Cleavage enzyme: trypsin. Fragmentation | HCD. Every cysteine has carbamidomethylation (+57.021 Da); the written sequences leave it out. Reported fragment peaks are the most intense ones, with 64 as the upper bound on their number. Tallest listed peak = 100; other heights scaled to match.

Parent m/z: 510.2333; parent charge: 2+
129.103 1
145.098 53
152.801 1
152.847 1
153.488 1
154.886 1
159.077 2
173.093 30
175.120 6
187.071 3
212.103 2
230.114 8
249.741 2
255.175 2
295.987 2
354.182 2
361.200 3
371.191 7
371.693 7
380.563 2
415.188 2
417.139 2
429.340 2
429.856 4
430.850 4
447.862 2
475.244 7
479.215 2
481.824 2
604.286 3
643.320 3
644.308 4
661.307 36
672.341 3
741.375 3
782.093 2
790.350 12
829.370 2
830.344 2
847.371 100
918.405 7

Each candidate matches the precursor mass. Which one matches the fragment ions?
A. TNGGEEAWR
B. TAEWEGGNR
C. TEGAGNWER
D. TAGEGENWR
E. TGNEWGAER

(D)
Count the b and y ions that match: 3 for A, 4 for B, 4 for C, 10 for D and 3 for E.

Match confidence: 99%
Annotated peaks: 145.098: a2 | 159.077: int(GE-CO) | 173.093: b2 | 175.120: y1 | 187.071: int(GE) | 212.103: b3-H2O | 230.114: b3 | 361.200: y2 | 415.188: y7-H2O++ | 475.244: y3 | 604.286: y4 | 661.307: y5 | 790.350: y6 | 829.370: y7-H2O | 830.344: y7-NH3 | 847.371: y7 | 918.405: y8